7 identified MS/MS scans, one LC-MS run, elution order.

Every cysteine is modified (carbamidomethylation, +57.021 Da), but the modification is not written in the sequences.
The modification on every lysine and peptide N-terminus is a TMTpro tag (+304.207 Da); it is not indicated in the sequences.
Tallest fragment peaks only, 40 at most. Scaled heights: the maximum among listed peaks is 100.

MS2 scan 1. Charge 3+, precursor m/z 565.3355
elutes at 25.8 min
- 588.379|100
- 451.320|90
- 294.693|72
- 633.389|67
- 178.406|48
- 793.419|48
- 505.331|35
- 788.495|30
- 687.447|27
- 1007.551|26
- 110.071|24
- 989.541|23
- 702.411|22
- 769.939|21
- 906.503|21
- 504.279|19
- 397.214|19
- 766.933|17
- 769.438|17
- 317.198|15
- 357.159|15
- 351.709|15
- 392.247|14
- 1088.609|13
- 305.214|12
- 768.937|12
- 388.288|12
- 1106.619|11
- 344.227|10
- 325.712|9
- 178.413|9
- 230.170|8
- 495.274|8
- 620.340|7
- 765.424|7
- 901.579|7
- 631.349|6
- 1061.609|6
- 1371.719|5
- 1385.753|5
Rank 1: SIQCLTVHK [0.99]
Taxon: Homo sapiens
Ions assigned:
- 451.320: y1
- 588.379: y2
- 294.693: y2²⁺
- 687.447: y3
- 344.227: y3²⁺
- 788.495: y4
- 901.579: y5
- 1061.609: y6
- 392.247: b1
- 505.331: b2
- 633.389: b3
- 793.419: b4
- 906.503: b5
- 1007.551: b6
- 1106.619: b7
- 989.541: b6-H2O
- 1088.609: b7-H2O
- 765.424: a4
- 110.071: imm H
- 305.214: intact tag

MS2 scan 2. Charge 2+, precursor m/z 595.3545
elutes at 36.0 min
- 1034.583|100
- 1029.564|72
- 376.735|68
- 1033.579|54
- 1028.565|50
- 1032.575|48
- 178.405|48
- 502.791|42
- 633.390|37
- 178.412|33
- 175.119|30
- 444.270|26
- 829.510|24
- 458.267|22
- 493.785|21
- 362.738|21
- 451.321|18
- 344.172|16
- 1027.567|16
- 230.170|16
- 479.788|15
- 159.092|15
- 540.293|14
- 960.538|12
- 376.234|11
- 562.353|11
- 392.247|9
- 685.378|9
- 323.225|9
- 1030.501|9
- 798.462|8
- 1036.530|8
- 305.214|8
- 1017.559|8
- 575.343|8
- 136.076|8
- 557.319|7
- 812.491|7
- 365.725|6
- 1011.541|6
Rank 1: SLGAPVWR [0.99]
Taxon: Homo sapiens
Ions assigned:
- 175.119: y1
- 557.319: y4
- 685.378: y6
- 798.462: y7
- 392.247: b1
- 562.353: b3
- 633.390: b4
- 829.510: b6
- 344.172: y2-NH3
- 540.293: y4-NH3
- 159.092: imm W
- 305.214: intact tag

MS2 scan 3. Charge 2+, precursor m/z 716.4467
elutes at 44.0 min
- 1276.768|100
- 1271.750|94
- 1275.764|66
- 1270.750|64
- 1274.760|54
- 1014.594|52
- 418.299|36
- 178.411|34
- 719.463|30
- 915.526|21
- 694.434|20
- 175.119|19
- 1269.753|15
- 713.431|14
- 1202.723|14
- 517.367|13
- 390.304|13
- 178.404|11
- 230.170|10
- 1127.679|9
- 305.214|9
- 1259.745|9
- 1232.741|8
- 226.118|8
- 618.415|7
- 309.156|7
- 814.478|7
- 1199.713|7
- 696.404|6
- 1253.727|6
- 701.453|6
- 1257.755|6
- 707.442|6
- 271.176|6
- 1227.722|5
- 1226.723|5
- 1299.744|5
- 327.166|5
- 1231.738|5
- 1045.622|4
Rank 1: IVTTPQTVLR [0.99]
Taxon: Homo sapiens
Ions assigned:
- 175.119: y1
- 713.431: y6
- 814.478: y7
- 915.526: y8
- 1014.594: y9
- 418.299: b1
- 517.367: b2
- 618.415: b3
- 719.463: b4
- 1045.622: b7
- 271.176: y2-NH3
- 696.404: y6-NH3
- 701.453: b4-H2O
- 390.304: a1
- 707.442: prec-H2O²⁺
- 309.156: TPQ-H2O internal
- 327.166: TPQ internal
- 305.214: intact tag

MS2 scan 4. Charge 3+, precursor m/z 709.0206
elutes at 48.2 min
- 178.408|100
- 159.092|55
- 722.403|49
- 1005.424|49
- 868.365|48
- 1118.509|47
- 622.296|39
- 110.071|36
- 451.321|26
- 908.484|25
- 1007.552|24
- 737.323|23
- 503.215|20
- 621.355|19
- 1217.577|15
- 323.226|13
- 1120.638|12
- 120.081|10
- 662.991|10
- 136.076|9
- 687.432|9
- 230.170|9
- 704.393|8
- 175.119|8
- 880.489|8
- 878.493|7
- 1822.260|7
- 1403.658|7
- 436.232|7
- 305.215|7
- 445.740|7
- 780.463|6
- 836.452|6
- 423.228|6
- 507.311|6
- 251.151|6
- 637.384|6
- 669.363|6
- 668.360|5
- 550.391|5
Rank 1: TTNTWVLHMDGENFR [0.99]
Taxon: Homo sapiens
Ions assigned:
- 175.119: y1
- 436.232: y3
- 622.296: y5
- 737.323: y6
- 868.365: y7
- 1005.424: y8
- 503.215: y8²⁺
- 1118.509: y9
- 1217.577: y10
- 1403.658: y11
- 507.311: b2
- 621.355: b3
- 722.403: b4
- 908.484: b5
- 1007.552: b6
- 1120.638: b7
- 704.393: b4-H2O
- 880.489: a5
- 251.151: LH internal
- 110.071: imm H
- 120.081: imm F
- 159.092: imm W
- 305.215: intact tag

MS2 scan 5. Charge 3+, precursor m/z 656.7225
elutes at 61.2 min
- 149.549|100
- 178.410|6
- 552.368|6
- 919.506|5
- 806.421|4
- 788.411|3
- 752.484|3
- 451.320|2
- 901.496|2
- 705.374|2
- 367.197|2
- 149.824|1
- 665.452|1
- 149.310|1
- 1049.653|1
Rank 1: AEAETLPSLSITK [0.99]
Taxon: Homo sapiens
Ions assigned:
- 451.320: y1
- 552.368: y2
- 665.452: y3
- 752.484: y4
- 1049.653: y7
- 705.374: b4
- 806.421: b5
- 919.506: b6
- 788.411: b5-H2O
- 901.496: b6-H2O

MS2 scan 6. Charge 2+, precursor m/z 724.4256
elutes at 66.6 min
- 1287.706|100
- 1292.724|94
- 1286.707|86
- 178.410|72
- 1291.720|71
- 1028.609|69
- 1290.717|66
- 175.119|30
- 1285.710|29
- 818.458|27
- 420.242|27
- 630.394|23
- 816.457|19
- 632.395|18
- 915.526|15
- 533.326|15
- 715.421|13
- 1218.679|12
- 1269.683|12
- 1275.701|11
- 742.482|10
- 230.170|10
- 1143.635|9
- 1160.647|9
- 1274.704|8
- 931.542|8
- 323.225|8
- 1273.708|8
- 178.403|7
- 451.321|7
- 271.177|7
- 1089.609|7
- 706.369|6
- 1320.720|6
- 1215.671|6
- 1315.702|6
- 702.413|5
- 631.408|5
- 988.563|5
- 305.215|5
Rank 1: DLVGELGTALR [0.99]
Taxon: Homo sapiens
Ions assigned:
- 175.119: y1
- 630.394: y6
- 816.457: y8
- 915.526: y9
- 1028.609: y10
- 420.242: b1
- 533.326: b2
- 632.395: b3
- 818.458: b5
- 931.542: b6
- 988.563: b7
- 1089.609: b8
- 1160.647: b9
- 271.177: y2-NH3
- 715.421: prec-H2O²⁺
- 305.215: intact tag

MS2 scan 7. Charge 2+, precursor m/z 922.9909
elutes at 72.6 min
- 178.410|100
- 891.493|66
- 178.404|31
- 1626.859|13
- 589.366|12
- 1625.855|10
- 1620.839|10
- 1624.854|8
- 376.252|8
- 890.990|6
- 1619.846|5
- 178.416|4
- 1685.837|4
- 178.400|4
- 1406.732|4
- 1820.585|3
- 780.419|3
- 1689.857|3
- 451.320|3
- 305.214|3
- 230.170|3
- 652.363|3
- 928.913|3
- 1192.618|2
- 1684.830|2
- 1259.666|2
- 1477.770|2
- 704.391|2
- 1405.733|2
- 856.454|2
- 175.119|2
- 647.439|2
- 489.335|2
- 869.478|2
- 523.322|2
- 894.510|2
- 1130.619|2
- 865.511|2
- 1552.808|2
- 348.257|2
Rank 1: AFEQLM(ox)TDLTLSR [0.90]
Taxon: Homo sapiens
Ions assigned:
- 175.119: y1
- 589.366: y5
- 704.391: y6
- 376.252: b1
- 523.322: b2
- 652.363: b3
- 780.419: b4
- 1405.733: y12-CH4SO
- 1192.618: b8-CH4SO
- 348.257: a1
- 890.990: prec-CH4SO²⁺
- 305.214: intact tag
- 1406.732: y12-CH4SO+i

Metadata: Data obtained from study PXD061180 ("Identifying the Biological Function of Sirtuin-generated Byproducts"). This sample is of Homo sapiens origin. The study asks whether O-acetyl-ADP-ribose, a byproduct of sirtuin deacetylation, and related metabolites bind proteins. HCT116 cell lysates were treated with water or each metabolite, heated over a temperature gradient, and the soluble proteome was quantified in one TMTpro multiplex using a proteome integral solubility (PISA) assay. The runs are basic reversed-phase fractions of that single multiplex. Sample conditions: strain: HCT116; material: cell lysate; extract: soluble fraction after 48-58 °C heat gradient; multiplexed treatments: water control, O-acetyl-ADP-ribose, ADP-ribose, nicotinamide, NAD, AMP (1 mM each). The digestion used trypsin. MS2 spectra: HCD, acquired on Orbitrap Fusion Lumos.